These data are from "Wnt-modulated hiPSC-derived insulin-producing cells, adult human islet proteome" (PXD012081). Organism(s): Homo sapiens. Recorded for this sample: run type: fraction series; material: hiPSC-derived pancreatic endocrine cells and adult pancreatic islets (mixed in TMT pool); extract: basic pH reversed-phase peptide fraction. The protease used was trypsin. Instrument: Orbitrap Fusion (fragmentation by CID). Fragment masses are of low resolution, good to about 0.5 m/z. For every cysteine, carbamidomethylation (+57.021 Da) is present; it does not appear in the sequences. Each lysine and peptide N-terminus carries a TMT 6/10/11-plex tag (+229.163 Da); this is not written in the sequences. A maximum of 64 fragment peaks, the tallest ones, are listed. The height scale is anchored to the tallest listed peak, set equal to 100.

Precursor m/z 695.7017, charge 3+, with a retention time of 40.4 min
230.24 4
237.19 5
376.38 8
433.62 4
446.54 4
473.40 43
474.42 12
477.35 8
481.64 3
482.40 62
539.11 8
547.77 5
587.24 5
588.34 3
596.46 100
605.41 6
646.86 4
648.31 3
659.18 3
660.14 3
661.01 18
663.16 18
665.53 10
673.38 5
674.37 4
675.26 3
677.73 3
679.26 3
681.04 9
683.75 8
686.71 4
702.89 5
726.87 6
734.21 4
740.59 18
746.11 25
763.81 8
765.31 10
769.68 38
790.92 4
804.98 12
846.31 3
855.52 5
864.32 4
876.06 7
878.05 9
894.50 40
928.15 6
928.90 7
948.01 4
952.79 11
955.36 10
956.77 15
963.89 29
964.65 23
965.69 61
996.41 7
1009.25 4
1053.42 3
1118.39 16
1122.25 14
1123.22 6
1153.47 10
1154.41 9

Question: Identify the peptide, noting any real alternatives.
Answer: TCKDLDECQTK (prob. 0.99)

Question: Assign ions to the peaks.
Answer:
- y1, 376.38
- b4-H2O++ or b2-H2O, 473.40
- y2, 477.35
- b4++, 482.40
- b6++, 596.46
- y3, 605.41
- b7++, 661.01
- y4, 765.31
- b9++, 804.98
- b10++, 855.52
- y10++, 878.05
- y5, 894.50

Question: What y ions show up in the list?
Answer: y1, y2, y3, y4, y5 and y10.